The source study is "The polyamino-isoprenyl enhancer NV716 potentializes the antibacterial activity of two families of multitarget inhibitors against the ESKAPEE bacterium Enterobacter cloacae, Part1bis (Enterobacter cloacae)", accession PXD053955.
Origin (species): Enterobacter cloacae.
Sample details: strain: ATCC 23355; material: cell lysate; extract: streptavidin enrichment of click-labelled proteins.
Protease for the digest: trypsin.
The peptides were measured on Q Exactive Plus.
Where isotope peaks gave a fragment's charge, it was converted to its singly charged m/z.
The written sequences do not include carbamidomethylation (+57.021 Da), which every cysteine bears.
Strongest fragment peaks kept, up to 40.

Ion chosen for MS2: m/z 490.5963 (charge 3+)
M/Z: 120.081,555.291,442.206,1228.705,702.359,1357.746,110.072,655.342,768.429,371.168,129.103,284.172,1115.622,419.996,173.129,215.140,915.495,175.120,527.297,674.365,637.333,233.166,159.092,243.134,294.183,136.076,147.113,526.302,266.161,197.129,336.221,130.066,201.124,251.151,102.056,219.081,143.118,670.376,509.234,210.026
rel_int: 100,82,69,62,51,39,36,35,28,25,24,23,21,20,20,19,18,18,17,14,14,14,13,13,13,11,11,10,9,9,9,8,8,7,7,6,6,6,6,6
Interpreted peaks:
147.113 y1
284.172 y2
526.302 y4
655.342 y5
768.429 y6
915.495 y7
371.168 b3
442.206 b4
555.291 b5
702.359 b6
129.103 y1-H2O
266.161 y2-H2O
637.333 y5-H2O
527.297 a5
674.365 a6
215.140 IE-CO internal
243.134 IE internal
251.151 LH internal
509.234 EELH internal
102.056 imm E
110.072 imm H
120.081 imm F
Assignment: [Formyl]-RADAIFIEELHK, fairly high
Chemical formula: C66H104N18O20
Theoretical neutral mass: 1468.7674 Da
Precursor error: -0.2 ppm
Matched intensity: 68%
Cleavages seen: 8 of 11
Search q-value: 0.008
Observed mass: 1468.767 Da
Order not shown by the fragments: R1-D3, E9-L10